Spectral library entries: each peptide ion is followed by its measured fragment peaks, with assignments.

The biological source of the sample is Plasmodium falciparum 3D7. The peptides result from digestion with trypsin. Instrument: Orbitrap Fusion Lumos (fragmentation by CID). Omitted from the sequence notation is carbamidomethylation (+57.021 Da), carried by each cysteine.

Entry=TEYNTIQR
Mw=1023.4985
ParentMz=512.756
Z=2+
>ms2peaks
m/z 140.071 | int 1;
m/z 168.066 | int 2;
m/z 170.045 | int 3;
m/z 175.119 | int 4 | assignment y1;
m/z 185.093 | int 3;
m/z 203.103 | int 21 | assignment a2;
m/z 213.089 | int 1 | assignment b2-H2O;
m/z 231.098 | int 42 | assignment b2;
m/z 278.114 | int 2 | assignment YN internal;
m/z 303.178 | int 12 | assignment y2;
m/z 349.141 | int 2;
m/z 376.151 | int 3 | assignment b3-H2O;
m/z 380.193 | int 1;
m/z 388.707 | int 10 | assignment y6-H2O 2+;
m/z 389.198 | int 3 | assignment y6-NH3 2+;
m/z 394.161 | int 9 | assignment b3;
m/z 397.712 | int 13 | assignment y6 2+;
m/z 416.262 | int 11 | assignment y3;
m/z 444.224 | int 1;
m/z 453.224 | int 2 | assignment y7-H2O 2+;
m/z 462.233 | int 1 | assignment y7 2+;
m/z 472.731 | int 1;
m/z 473.225 | int 2;
m/z 477.231 | int 2;
m/z 481.736 | int 3;
m/z 485.742 | int 9;
m/z 486.234 | int 2;
m/z 517.309 | int 8 | assignment y4;
m/z 591.239 | int 2 | assignment b5-H2O;
m/z 592.228 | int 1 | assignment b5-NH3;
m/z 609.252 | int 3 | assignment b5;
m/z 613.342 | int 3 | assignment y5-H2O;
m/z 614.322 | int 1 | assignment y5-NH3;
m/z 631.353 | int 32 | assignment y5;
m/z 704.325 | int 3 | assignment b6-H2O;
m/z 705.315 | int 1 | assignment b6-NH3;
m/z 722.336 | int 2 | assignment b6;
m/z 776.407 | int 10 | assignment y6-H2O;
m/z 777.389 | int 10 | assignment y6-NH3;
m/z 794.416 | int 100 | assignment y6;
m/z 832.384 | int 1 | assignment b7-H2O;
m/z 833.364 | int 1 | assignment b7-NH3;
m/z 850.396 | int 2 | assignment b7
Estimated confidence: 0.99

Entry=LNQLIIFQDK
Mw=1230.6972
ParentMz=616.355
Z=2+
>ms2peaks
m/z 211.108 | int 2 | assignment b2-NH3;
m/z 226.084 | int 2;
m/z 228.134 | int 9 | assignment b2;
m/z 242.150 | int 1 | assignment QL internal;
m/z 243.109 | int 4 | assignment NQ internal;
m/z 262.140 | int 6 | assignment y2;
m/z 311.169 | int 1;
m/z 338.185 | int 2 | assignment b3-H2O;
m/z 338.207 | int 2;
m/z 339.167 | int 6 | assignment b3-NH3;
m/z 355.238 | int 1;
m/z 356.194 | int 25 | assignment b3;
m/z 372.189 | int 4 | assignment y3-H2O;
m/z 373.172 | int 4 | assignment y3-NH3;
m/z 384.186 | int 2;
m/z 390.198 | int 10 | assignment y3;
m/z 407.229 | int 6;
m/z 424.256 | int 11;
m/z 434.241 | int 1;
m/z 435.223 | int 2;
m/z 441.283 | int 5 | assignment a4;
m/z 451.301 | int 3;
m/z 452.251 | int 16 | assignment b4-NH3;
m/z 469.278 | int 28 | assignment b4;
m/z 493.788 | int 24 | assignment y8-H2O 2+;
m/z 502.793 | int 8 | assignment y8 2+;
m/z 504.246 | int 1 | assignment IFQD internal;
m/z 519.255 | int 1 | assignment y4-H2O;
m/z 520.313 | int 1;
m/z 533.781 | int 1;
m/z 537.267 | int 72 | assignment y4;
m/z 542.294 | int 2;
m/z 548.309 | int 8;
m/z 551.311 | int 1;
m/z 554.365 | int 4 | assignment a5;
m/z 559.815 | int 7 | assignment y9 2+;
m/z 564.351 | int 1 | assignment b5-H2O;
m/z 564.805 | int 3;
m/z 565.335 | int 17 | assignment b5-NH3;
m/z 582.362 | int 30 | assignment b5;
m/z 632.343 | int 1 | assignment y5-H2O;
m/z 633.323 | int 2 | assignment y5-NH3;
m/z 650.352 | int 100 | assignment y5;
m/z 661.394 | int 4;
m/z 667.453 | int 1 | assignment a6;
m/z 678.418 | int 12 | assignment b6-NH3;
m/z 695.445 | int 16 | assignment b6;
m/z 729.431 | int 1;
m/z 763.435 | int 82 | assignment y6;
m/z 825.485 | int 5 | assignment b7-NH3;
m/z 842.517 | int 4 | assignment b7;
m/z 876.520 | int 40 | assignment y7;
m/z 953.553 | int 2 | assignment b8-NH3;
m/z 970.578 | int 2 | assignment b8;
m/z 987.552 | int 4 | assignment y8-NH3;
m/z 1004.576 | int 25 | assignment y8;
m/z 1085.599 | int 2 | assignment b9;
m/z 1112.571 | int 1;
m/z 1118.616 | int 2 | assignment y9;
m/z 1129.574 | int 1
Estimated confidence: 0.99

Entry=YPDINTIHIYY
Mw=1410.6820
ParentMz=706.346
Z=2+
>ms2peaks
m/z 233.130 | int 2 | assignment a2;
m/z 249.161 | int 3 | assignment IY-CO internal;
m/z 251.151 | int 2 | assignment IH internal;
m/z 261.124 | int 2 | assignment b2;
m/z 277.154 | int 3 | assignment IY internal;
m/z 326.174 | int 2 | assignment PDI internal;
m/z 345.145 | int 28 | assignment y2;
m/z 376.151 | int 9 | assignment b3;
m/z 396.206 | int 6 | assignment y6-H2O 2+;
m/z 440.216 | int 3 | assignment y3-H2O;
m/z 452.748 | int 5;
m/z 461.243 | int 5 | assignment a4;
m/z 463.741 | int 2;
m/z 468.732 | int 3 | assignment b8-H2O 2+;
m/z 469.230 | int 3 | assignment b8-NH3 2+;
m/z 477.738 | int 100 | assignment b8 2+;
m/z 489.234 | int 6 | assignment b4;
m/z 520.282 | int 17;
m/z 525.273 | int 5 | assignment b9-H2O 2+;
m/z 534.281 | int 92 | assignment b9 2+;
m/z 559.266 | int 2;
m/z 579.324 | int 4;
m/z 593.304 | int 4;
m/z 595.288 | int 17 | assignment y4;
m/z 601.814 | int 42;
m/z 606.809 | int 6 | assignment b10-H2O 2+;
m/z 607.299 | int 8 | assignment b10-NH3 2+;
m/z 615.812 | int 50 | assignment b10 2+;
m/z 624.816 | int 34 | assignment y10 2+;
m/z 654.339 | int 3;
m/z 742.382 | int 3;
m/z 786.941 | int 2;
m/z 791.408 | int 3 | assignment y6-H2O;
m/z 799.401 | int 7 | assignment b7-H2O;
m/z 800.395 | int 7;
m/z 807.443 | int 2;
m/z 809.410 | int 2;
m/z 817.406 | int 8 | assignment b7;
m/z 841.398 | int 2;
m/z 904.490 | int 4;
m/z 923.462 | int 15 | assignment y7;
m/z 936.457 | int 3 | assignment b8-H2O;
m/z 954.470 | int 33 | assignment b8;
m/z 970.508 | int 3;
m/z 1036.542 | int 5 | assignment y8;
m/z 1037.573 | int 2;
m/z 1049.533 | int 3 | assignment b9-H2O;
m/z 1050.551 | int 3;
m/z 1051.534 | int 2;
m/z 1067.551 | int 46 | assignment b9;
m/z 1151.576 | int 13 | assignment y9;
m/z 1152.565 | int 5;
m/z 1230.610 | int 2 | assignment b10;
m/z 1231.641 | int 3;
m/z 1248.613 | int 3
Estimated confidence: 0.99

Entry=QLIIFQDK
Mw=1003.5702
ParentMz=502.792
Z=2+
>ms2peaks
m/z 147.113 | int 1 | assignment y1;
m/z 196.145 | int 17;
m/z 197.129 | int 2;
m/z 214.155 | int 3 | assignment a2;
m/z 224.140 | int 21 | assignment b2-H2O;
m/z 225.124 | int 1 | assignment b2-NH3;
m/z 226.118 | int 1;
m/z 242.151 | int 5 | assignment b2;
m/z 262.140 | int 8 | assignment y2;
m/z 276.134 | int 1 | assignment FQ internal;
m/z 310.213 | int 7;
m/z 325.678 | int 2 | assignment y5 2+;
m/z 337.224 | int 13 | assignment b3-H2O;
m/z 338.208 | int 19 | assignment b3-NH3;
m/z 355.234 | int 6 | assignment b3;
m/z 372.188 | int 4 | assignment y3-H2O;
m/z 373.171 | int 4 | assignment y3-NH3;
m/z 382.222 | int 7 | assignment y6 2+;
m/z 390.198 | int 16 | assignment y3;
m/z 391.162 | int 1 | assignment FQD internal;
m/z 422.312 | int 3;
m/z 423.297 | int 15;
m/z 450.308 | int 10 | assignment b4-H2O;
m/z 451.292 | int 25 | assignment b4-NH3;
m/z 468.321 | int 1 | assignment b4;
m/z 519.255 | int 1 | assignment y4-H2O;
m/z 520.239 | int 2 | assignment y4-NH3;
m/z 537.267 | int 100 | assignment y4;
m/z 597.378 | int 4 | assignment b5-H2O;
m/z 598.361 | int 7 | assignment b5-NH3;
m/z 614.410 | int 1;
m/z 650.351 | int 55 | assignment y5;
m/z 651.363 | int 1;
m/z 725.435 | int 5 | assignment b6-H2O;
m/z 763.434 | int 50 | assignment y6;
m/z 840.461 | int 11 | assignment b7-H2O;
m/z 858.472 | int 2 | assignment b7
Estimated confidence: 0.99

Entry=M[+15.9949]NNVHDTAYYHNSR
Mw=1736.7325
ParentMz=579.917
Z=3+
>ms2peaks
m/z 257.131 | int 27 | assignment y4 2+;
m/z 262.088 | int 7 | assignment b2;
m/z 338.661 | int 20 | assignment y5 2+;
m/z 376.195 | int 32 | assignment y3;
m/z 420.194 | int 24 | assignment y6 2+;
m/z 455.715 | int 13 | assignment y7 2+;
m/z 475.201 | int 12 | assignment b4;
m/z 499.721 | int 6;
m/z 506.237 | int 46 | assignment y8 2+;
m/z 513.254 | int 84 | assignment y4;
m/z 517.725 | int 6;
m/z 530.911 | int 6 | assignment y13 3+;
m/z 534.563 | int 13;
m/z 541.570 | int 8;
m/z 543.568 | int 27;
m/z 543.898 | int 33;
m/z 546.907 | int 16;
m/z 547.236 | int 20;
m/z 549.244 | int 27;
m/z 552.231 | int 24;
m/z 552.575 | int 14;
m/z 552.724 | int 7;
m/z 552.911 | int 67;
m/z 623.281 | int 12 | assignment y10-H2O 2+;
m/z 624.258 | int 5;
m/z 632.279 | int 100 | assignment y10 2+;
m/z 676.317 | int 45 | assignment y5;
m/z 681.816 | int 29 | assignment y11 2+;
m/z 727.282 | int 11 | assignment b6;
m/z 730.318 | int 10 | assignment y12-NH3 2+;
m/z 730.836 | int 7;
m/z 738.832 | int 31 | assignment y12 2+;
m/z 796.348 | int 10;
m/z 801.336 | int 22;
m/z 839.383 | int 17 | assignment y6;
m/z 840.375 | int 8;
m/z 899.366 | int 7 | assignment b8;
m/z 1011.472 | int 7 | assignment y8;
m/z 1062.432 | int 11 | assignment b9;
m/z 1337.977 | int 7;
m/z 1671.002 | int 6
Estimated confidence: 0.99

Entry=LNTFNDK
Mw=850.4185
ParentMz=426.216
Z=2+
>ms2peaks
m/z 129.102 | int 2 | assignment y1-H2O;
m/z 147.113 | int 3 | assignment y1;
m/z 169.098 | int 2;
m/z 183.113 | int 7;
m/z 194.082 | int 2;
m/z 200.139 | int 2 | assignment a2;
m/z 211.108 | int 22 | assignment b2-NH3;
m/z 226.117 | int 1;
m/z 228.134 | int 43 | assignment b2;
m/z 229.119 | int 1;
m/z 230.112 | int 2;
m/z 244.167 | int 1;
m/z 262.141 | int 3 | assignment y2;
m/z 267.143 | int 2;
m/z 283.107 | int 1;
m/z 294.954 | int 2;
m/z 303.648 | int 20 | assignment y5-H2O 2+;
m/z 311.171 | int 2 | assignment b3-H2O;
m/z 312.652 | int 2 | assignment y5 2+;
m/z 324.651 | int 4;
m/z 329.182 | int 9 | assignment b3;
m/z 338.156 | int 1;
m/z 343.642 | int 2;
m/z 350.108 | int 1;
m/z 352.155 | int 2;
m/z 359.158 | int 2 | assignment y3-NH3;
m/z 360.669 | int 27 | assignment y6-H2O 2+;
m/z 361.160 | int 2 | assignment y6-NH3 2+;
m/z 369.671 | int 2 | assignment y6 2+;
m/z 374.188 | int 14;
m/z 376.183 | int 20 | assignment y3;
m/z 382.175 | int 5;
m/z 386.187 | int 5;
m/z 387.202 | int 3;
m/z 390.692 | int 2;
m/z 391.179 | int 3;
m/z 394.701 | int 2;
m/z 395.193 | int 2;
m/z 399.692 | int 6;
m/z 400.184 | int 22;
m/z 413.218 | int 4;
m/z 431.230 | int 3;
m/z 458.234 | int 2;
m/z 459.223 | int 2 | assignment b4-NH3;
m/z 500.870 | int 1;
m/z 523.252 | int 33 | assignment y4;
m/z 529.242 | int 3;
m/z 531.743 | int 2;
m/z 549.227 | int 3;
m/z 555.253 | int 1;
m/z 572.283 | int 1 | assignment b5-H2O;
m/z 606.289 | int 28 | assignment y5-H2O;
m/z 624.298 | int 100 | assignment y5;
m/z 670.291 | int 2;
m/z 671.262 | int 2;
m/z 687.312 | int 2 | assignment b6-H2O;
m/z 688.291 | int 2 | assignment b6-NH3;
m/z 703.307 | int 2;
m/z 705.313 | int 2;
m/z 720.331 | int 29 | assignment y6-H2O;
m/z 721.315 | int 17 | assignment y6-NH3;
m/z 731.296 | int 3;
m/z 738.341 | int 18 | assignment y6
Estimated confidence: 0.99